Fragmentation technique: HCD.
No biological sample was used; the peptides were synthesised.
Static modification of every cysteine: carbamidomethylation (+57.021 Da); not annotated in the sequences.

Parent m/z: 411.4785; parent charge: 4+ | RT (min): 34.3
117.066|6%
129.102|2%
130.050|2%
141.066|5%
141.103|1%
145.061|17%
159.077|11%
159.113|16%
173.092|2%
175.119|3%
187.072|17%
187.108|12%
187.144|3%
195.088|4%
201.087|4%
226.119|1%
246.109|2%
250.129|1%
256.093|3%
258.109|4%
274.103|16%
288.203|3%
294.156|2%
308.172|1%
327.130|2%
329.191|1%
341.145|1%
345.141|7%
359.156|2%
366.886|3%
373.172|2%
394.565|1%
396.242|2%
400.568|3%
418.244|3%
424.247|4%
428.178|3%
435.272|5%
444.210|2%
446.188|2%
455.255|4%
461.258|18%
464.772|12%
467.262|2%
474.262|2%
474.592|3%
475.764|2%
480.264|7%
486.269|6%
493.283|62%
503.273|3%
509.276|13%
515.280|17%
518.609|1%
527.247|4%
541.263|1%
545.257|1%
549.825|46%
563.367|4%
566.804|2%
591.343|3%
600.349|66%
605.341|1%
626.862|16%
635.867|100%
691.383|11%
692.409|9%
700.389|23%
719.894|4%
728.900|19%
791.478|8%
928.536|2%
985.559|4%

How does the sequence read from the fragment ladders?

Precursor m/z 411.4785, charge 4+, neutral mass 1641.885 Da.

Take water plus a proton (19.018) as the start and read the y series from the C-terminus:
y1 175.119: +156.101 = R
y2 288.203: +113.084 = L/I
y3 435.272: +147.069 = F
y4 563.367: +128.095 = K
y5 692.409: +129.042 = E
y6 791.478: +99.069 = V
y7 928.536: +137.058 = H
y8 985.559: +57.023 = G
From the final y ion to the whole peptide (MH+): 657.33 = residues left unassigned

The b-ion series, read from the N-terminus, with a start of 1.007 (one proton):
b2 187.108: +186.101 = a gap (could be S + V, in either order)
b? 373.172: +186.064 = a gap (could be W, or A + D, or E + G, in either order)
b? 444.210: +71.038 = A
b? 545.257: +101.047 = T

Joining the ladders at b 545.257 and y 985.559: 113.08 = L/I

So far the sequence reads [186.101][186.064]ATLGHVEKFLR, with masses in place of the unread parts. Each L may be isoleucine.

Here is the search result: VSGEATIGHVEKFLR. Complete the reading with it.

186.101: VS, 186.100 by calculation
186.064: GE, 186.064 by calculation
The whole peptide comes to 1641.884 Da, against 1641.885 measured.

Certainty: very strong
Assignments:
internal SG-28: 117.066
internal SG: 145.061
internal GE-28: 159.077
a2: 159.113
internal AT: 173.092
y1: 175.119
internal GE: 187.072
b2: 187.108
internal GH: 195.088
internal EA: 201.087
b3-18: 226.119
internal SGE-18: 256.093
internal GEA: 258.109
internal SGE: 274.103
y2: 288.203
internal GHV: 294.156
internal IGH: 308.172
y8^3+: 329.191
internal SGEA: 345.141
internal GEAT: 359.156
y9^3+: 366.886
b4: 373.172
y6^2+: 396.242
y10^3+: 400.568
y3-17: 418.244
y11^3+: 424.247
y3: 435.272
b5: 444.210
y7^2+: 464.772
y12^3+: 467.262
y13^3+: 486.269
y8^2+: 493.283
y14^3+: 515.280
b6-18: 527.247
b6: 545.257
y9^2+: 549.825
y4: 563.367
y10-18^2+: 591.343
y10^2+: 600.349
y11-18^2+: 626.862
y11^2+: 635.867
y12-18^2+: 691.383
y5: 692.409
y12^2+: 700.389
y13-18^2+: 719.894
y13^2+: 728.900
y6: 791.478
y7: 928.536
y8: 985.559